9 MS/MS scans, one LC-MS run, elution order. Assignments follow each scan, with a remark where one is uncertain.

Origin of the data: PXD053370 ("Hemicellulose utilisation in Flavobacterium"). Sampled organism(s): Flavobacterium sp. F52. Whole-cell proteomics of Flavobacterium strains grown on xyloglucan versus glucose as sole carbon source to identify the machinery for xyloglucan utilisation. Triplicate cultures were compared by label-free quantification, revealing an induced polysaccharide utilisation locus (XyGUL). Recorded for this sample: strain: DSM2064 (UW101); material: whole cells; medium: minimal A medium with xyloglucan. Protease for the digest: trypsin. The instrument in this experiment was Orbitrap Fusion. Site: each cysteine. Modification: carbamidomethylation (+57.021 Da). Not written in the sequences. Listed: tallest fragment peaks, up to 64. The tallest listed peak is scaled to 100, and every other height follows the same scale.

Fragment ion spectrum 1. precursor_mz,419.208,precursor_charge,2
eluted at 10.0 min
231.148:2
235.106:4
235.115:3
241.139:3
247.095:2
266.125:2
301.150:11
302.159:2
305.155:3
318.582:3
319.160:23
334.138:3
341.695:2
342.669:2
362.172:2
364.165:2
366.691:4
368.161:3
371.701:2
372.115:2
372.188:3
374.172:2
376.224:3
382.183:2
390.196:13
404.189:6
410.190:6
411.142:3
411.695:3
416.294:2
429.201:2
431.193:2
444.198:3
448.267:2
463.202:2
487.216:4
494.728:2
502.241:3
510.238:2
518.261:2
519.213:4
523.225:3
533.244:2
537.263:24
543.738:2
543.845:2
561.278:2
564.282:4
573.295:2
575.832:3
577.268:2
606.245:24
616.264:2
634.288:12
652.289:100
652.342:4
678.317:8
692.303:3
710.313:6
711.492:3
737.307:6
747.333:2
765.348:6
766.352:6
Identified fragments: 319.16 -> y3, 390.20 -> y4, 537.26 -> y5, 652.29 -> y6, 301.15 -> b3, 634.29 -> b6, 372.19 -> y4-H2O, 382.18 -> y7-NH3^2, 431.19 -> b4-NH3, 616.26 -> b6-H2O, 334.14 -> DFA internal
Rank 1: GKDFADGK (0.95)
Protein match: Xylose isomerase (xylA, A0A444VT62)

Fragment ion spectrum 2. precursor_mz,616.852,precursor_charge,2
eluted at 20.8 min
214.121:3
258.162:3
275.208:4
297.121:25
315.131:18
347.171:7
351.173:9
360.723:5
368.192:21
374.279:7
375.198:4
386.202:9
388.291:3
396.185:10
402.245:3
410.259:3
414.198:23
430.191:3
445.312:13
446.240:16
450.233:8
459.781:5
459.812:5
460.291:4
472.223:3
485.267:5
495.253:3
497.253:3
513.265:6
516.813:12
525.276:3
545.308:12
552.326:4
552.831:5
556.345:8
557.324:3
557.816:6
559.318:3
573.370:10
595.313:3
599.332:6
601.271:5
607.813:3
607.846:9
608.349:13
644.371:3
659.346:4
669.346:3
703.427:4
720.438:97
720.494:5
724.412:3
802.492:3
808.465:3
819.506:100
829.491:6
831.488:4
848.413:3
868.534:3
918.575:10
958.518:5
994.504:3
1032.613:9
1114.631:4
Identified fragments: 275.21 -> y2, 374.28 -> y3, 445.31 -> y4, 573.37 -> y5, 720.44 -> y6, 360.72 -> y6^2, 819.51 -> y7, 410.26 -> y7^2, 918.58 -> y8, 1032.61 -> y9, 516.81 -> y9^2, 552.33 -> y10^2, 315.13 -> b3, 414.20 -> b4, 513.27 -> b5, 556.35 -> y5-NH3, 802.49 -> y7-NH3, 297.12 -> b3-H2O, 396.19 -> b4-H2O, 495.25 -> b5-H2O, 386.20 -> a4, 607.85 -> parent-H2O^2, 347.17 -> FQA internal, 446.24 -> VFQA internal, 608.35 -> parent-H2O^2 iso1
Rank 1: EANVVFQAVKK (0.99)

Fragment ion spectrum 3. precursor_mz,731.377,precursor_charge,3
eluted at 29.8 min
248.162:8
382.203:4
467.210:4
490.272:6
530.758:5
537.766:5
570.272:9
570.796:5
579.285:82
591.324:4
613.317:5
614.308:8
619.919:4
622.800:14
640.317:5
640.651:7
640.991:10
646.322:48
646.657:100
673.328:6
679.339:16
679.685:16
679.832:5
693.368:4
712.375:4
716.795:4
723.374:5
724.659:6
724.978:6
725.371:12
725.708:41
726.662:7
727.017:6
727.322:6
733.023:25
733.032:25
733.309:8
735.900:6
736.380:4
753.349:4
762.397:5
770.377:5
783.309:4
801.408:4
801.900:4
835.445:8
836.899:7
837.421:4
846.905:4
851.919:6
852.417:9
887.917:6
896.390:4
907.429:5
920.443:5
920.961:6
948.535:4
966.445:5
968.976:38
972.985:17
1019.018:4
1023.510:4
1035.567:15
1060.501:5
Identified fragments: 248.16 -> y2, 1060.50 -> y10, 530.76 -> y10^2, 579.29 -> y11^2, 622.80 -> y12^2, 679.34 -> y13^2, 801.41 -> y15^2, 851.92 -> y16^2, 920.44 -> y17^2, 968.98 -> y18^2, 646.32 -> y18^3, 490.27 -> b5, 591.32 -> b6, 835.45 -> b8, 948.54 -> b9, 1035.57 -> b10, 712.38 -> b14^2, 972.99 -> b19^2, 1023.51 -> b20^2, 570.27 -> y11-H2O^2, 725.37 -> parent-H2O^3, 725.71 -> parent-NH3^3, 467.21 -> PHTM internal, 646.66 -> y18^3 iso1, 852.42 -> y16^2 iso1
Rank 1: GVVPHTMILSPPGHTAFSDTK (0.99)

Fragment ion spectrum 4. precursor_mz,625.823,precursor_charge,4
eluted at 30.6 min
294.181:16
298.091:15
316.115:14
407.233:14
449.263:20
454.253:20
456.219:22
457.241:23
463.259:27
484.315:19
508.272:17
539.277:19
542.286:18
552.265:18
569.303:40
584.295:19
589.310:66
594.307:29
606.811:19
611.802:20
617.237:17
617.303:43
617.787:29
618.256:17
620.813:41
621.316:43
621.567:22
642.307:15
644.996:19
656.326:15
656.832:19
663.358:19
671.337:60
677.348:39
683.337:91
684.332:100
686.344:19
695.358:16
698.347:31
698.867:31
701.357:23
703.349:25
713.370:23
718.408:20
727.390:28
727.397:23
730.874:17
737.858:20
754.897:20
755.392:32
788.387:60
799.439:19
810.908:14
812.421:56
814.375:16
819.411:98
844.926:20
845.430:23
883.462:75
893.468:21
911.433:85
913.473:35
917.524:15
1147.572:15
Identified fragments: 294.18 -> y2, 508.27 -> y4, 671.34 -> y5, 799.44 -> y6, 913.47 -> y7, 457.24 -> y7^2, 1147.57 -> y9, 695.36 -> y11^2, 730.87 -> y12^2, 788.39 -> y13^2, 844.93 -> y14^2, 569.30 -> b5, 684.33 -> b6, 812.42 -> b7, 463.26 -> b8^2, 620.81 -> b11^2, 677.35 -> b12^2, 703.35 -> b18^3, 686.34 -> y11-H2O^2, 454.25 -> b8-H2O^2, 611.80 -> b11-H2O^2, 621.32 -> parent-H2O^4, 621.57 -> parent-NH3^4, 316.12 -> DAE internal, 845.43 -> y14^2 iso1
Rank 1: VRPSEDKIDAEIAYNKYDVFK (0.99)

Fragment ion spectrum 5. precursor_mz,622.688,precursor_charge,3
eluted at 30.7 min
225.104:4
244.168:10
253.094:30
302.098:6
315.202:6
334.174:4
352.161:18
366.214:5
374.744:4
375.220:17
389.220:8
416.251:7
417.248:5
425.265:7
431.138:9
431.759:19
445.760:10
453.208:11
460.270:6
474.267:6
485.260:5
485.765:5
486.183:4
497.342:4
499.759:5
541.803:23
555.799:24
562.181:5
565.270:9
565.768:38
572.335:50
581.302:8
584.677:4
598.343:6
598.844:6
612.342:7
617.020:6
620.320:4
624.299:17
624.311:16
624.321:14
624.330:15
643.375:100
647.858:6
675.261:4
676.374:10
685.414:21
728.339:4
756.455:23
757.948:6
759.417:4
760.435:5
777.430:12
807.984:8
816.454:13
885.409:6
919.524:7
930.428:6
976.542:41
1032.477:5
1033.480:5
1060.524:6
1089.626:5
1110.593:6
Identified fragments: 417.25 -> y7^2, 474.27 -> y8^2, 1110.59 -> y9, 555.80 -> y9^2, 612.34 -> y10^2, 643.38 -> b6, 756.46 -> b7, 919.52 -> b8, 816.45 -> y7-NH3, 572.34 -> b10-H2O^2, 617.02 -> parent-NH3^3, 315.20 -> KSV internal
Rank 1: FSIVVPLYNKEKSVSR (0.75)

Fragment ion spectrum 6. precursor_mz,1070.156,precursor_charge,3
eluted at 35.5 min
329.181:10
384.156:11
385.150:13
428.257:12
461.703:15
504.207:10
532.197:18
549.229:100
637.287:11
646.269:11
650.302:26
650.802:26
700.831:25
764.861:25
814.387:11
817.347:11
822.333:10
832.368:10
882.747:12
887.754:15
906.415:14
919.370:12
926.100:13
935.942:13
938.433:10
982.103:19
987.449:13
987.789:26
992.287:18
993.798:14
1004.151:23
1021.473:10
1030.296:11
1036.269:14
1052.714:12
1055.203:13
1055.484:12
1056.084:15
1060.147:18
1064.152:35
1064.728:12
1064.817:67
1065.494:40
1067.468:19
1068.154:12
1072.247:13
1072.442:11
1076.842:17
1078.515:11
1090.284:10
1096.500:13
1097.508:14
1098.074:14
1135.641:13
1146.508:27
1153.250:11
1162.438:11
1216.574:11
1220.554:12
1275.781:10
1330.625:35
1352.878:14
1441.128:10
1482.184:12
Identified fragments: 650.30 -> y11^2, 700.83 -> y12^2, 764.86 -> y13^2, 814.39 -> y14^2, 935.94 -> y16^2, 1096.50 -> y19^2, 1330.63 -> y24^2, 987.45 -> y27^3, 549.23 -> b5, 817.35 -> b8, 532.20 -> b5-NH3, 1064.15 -> parent-H2O^3, 329.18 -> VQT internal, 650.80 -> y11^2 iso1, 987.79 -> y27^3 iso1
Rank 1: FTEGNPGNTVSAYDQVQTPWGSTHEATWK (0.90)

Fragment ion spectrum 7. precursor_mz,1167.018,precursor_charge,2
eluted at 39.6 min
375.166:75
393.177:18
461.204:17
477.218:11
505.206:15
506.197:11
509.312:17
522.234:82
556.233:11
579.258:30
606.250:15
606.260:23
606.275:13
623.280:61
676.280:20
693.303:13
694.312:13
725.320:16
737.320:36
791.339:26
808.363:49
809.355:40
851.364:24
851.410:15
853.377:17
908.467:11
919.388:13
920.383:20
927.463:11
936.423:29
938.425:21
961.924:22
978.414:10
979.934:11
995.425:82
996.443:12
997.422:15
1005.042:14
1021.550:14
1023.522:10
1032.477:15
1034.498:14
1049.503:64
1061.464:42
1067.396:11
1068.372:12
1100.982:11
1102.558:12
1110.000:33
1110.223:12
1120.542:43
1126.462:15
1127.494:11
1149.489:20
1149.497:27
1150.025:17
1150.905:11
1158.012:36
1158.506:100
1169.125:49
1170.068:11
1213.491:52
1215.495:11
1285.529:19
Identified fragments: 393.18 -> y3, 579.26 -> y4, 693.30 -> y5, 851.36 -> y7, 995.43 -> y9, 1126.46 -> y10, 1213.49 -> y11, 979.93 -> y18^2, 1061.46 -> y19^2, 1110.00 -> y20^2, 375.17 -> b3, 522.23 -> b4, 623.28 -> b5, 737.32 -> b6, 808.36 -> b7, 936.42 -> b8, 1049.50 -> b9, 1120.54 -> b10, 676.28 -> y5-NH3, 920.38 -> y8-H2O, 978.41 -> y9-NH3, 1100.98 -> y20-H2O^2, 505.21 -> b4-NH3, 606.26 -> b5-NH3, 791.34 -> b7-NH3, 919.39 -> b8-NH3, 1032.48 -> b9-NH3, 1158.01 -> parent-H2O^2, 1158.51 -> parent-NH3^2
Rank 1: NPYFTNAQIASMGSGTNWMDK (0.99)

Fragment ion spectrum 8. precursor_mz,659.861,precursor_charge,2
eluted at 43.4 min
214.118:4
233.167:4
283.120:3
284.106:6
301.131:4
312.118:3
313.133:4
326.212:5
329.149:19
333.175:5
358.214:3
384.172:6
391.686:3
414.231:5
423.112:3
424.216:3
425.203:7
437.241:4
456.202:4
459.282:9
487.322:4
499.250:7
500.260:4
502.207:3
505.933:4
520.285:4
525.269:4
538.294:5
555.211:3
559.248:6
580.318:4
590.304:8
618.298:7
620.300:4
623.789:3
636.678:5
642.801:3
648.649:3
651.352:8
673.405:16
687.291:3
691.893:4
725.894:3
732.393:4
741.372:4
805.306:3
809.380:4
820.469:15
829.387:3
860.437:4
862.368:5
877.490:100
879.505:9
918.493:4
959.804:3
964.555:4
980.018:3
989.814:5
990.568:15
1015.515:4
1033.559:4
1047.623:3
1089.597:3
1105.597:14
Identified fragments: 487.32 -> y4, 673.41 -> y5, 820.47 -> y6, 877.49 -> y7, 990.57 -> y8, 1105.60 -> y9, 214.12 -> b2, 499.25 -> b5, 312.12 -> b3-NH3, 424.22 -> b4-H2O, 425.20 -> b4-NH3, 651.35 -> parent-NH3^2
Rank 1: VNDLGFWNLIK (0.99)

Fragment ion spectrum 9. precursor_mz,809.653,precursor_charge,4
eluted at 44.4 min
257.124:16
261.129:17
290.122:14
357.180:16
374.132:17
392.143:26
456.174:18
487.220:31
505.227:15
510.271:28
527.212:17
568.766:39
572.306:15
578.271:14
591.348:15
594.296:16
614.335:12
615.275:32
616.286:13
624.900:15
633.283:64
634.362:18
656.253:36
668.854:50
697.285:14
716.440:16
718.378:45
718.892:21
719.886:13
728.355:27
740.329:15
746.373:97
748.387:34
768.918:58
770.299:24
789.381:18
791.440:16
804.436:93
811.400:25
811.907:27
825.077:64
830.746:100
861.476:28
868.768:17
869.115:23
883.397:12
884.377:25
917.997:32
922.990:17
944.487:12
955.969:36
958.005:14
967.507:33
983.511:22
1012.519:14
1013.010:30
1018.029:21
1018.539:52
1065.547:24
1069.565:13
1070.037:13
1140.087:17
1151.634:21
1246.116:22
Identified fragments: 967.51 -> y8, 1151.63 -> y10, 668.85 -> y12^2, 768.92 -> y14^2, 804.44 -> y15^2, 918.00 -> y17^2, 1018.03 -> y19^2, 830.75 -> y23^3, 392.14 -> b3, 505.23 -> b4, 633.28 -> b5, 746.37 -> b6, 374.13 -> b3-H2O, 487.22 -> b4-H2O, 615.28 -> b5-H2O, 728.36 -> b6-H2O, 718.38 -> a6, 257.12 -> GQA internal, 456.17 -> PDDQ internal, 656.25 -> PDDQAE internal
Rank 1: EFDIQIPDDQAENIATVGQAISYIEEAKK (0.90)